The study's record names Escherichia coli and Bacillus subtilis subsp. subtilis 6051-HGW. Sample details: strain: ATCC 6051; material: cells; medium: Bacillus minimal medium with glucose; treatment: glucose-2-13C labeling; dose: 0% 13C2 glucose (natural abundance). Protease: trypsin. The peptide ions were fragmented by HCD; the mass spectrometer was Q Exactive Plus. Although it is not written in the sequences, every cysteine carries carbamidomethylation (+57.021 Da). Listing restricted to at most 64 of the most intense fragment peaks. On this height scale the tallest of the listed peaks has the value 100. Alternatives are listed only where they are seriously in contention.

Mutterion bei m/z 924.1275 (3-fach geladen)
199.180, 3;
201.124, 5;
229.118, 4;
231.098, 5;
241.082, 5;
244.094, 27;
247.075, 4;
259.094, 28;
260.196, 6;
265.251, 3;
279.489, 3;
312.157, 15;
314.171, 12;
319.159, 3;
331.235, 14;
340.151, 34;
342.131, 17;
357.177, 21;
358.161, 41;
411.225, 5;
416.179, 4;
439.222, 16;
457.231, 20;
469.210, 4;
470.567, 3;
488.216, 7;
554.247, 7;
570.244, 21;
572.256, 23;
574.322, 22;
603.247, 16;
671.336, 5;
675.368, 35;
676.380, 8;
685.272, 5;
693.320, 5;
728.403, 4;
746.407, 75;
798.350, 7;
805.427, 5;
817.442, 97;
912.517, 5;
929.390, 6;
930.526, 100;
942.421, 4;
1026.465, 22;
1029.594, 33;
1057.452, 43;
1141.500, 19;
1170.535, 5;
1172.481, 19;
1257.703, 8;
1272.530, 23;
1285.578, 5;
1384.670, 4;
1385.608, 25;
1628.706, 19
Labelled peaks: y2 = 260.20; y3 = 331.24; y5 = 574.32; y6 = 675.37; y7 = 746.41; y8 = 817.44; y9 = 930.53; y10 = 1029.59; y12 = 1257.70; b2 = 259.09; b3 = 358.16; b4 = 457.23; b5 = 572.26; b7 = 798.35; b9 = 1026.47; b10 = 1141.50; b11 = 1272.53; b12 = 1385.61; b14 = 1628.71; y7-H2O = 728.40; y9-H2O = 912.52; b2-H2O = 241.08; b3-H2O = 340.15; b4-H2O = 439.22; b5-H2O = 554.25; a2 = 231.10; EV-CO internal = 201.12; EV internal = 229.12; QD internal = 244.09; DM internal = 247.08; VDP internal = 312.16; VVD internal = 314.17; DPE internal = 342.13; LQD internal = 357.18; VVDP internal = 411.23; ATNE internal = 416.18; DMLQ internal = 488.22; PEDID internal = 570.24
Suggested sequence: EEVVDPEDIDMLQDLVLAATNEALK
Estimated probability: 0.99
Could also be: -
Mods: none
Chemical formula: C119H196N28O45S
Share of listed intensity explained: 85%
Bond coverage: 19 of 24
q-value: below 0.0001
Protein: Nucleoid-associated protein YaaK (yaaK, P24281)
Organism: Bacillus subtilis
Order not shown by the fragments: P6-E7, D8-I9, N21-E22, L24-K25